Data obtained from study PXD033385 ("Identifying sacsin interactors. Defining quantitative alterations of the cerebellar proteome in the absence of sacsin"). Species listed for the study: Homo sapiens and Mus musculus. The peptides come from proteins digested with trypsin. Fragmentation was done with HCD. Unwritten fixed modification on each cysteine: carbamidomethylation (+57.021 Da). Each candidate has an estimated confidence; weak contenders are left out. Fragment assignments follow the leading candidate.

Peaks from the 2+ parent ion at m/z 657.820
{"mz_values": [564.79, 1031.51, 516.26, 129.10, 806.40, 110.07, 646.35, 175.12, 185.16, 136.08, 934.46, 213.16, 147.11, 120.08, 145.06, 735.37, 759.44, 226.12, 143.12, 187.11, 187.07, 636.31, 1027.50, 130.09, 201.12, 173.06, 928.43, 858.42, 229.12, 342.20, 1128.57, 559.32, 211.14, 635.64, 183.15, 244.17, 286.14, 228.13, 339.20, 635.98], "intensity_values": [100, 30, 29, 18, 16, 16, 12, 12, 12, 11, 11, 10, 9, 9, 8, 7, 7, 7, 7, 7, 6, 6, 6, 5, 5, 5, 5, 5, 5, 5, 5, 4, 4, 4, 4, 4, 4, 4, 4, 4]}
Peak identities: y1+ +R 175.12 | y6+ 735.37 | y7+ +A 806.40 | y8+ +Q 934.46 | y9+ +P 1031.51 | y9++ 516.26 | y10+ +P 1128.57 | y10++ 564.79 | b2+ +AD 187.07 | int(PQ) 226.12
Possible sequences:
- ADPPQAMNALMR 0.99
Modifications: none; Bond coverage: 6 of 11; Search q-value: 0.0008; Source protein: Interleukin enhancer-binding factor 3 (Ilf3, Q9Z1X4); Species: Mus musculus; Observed mass: 1313.625 Da; Stretches of unproven order: A1-D2, M7-M11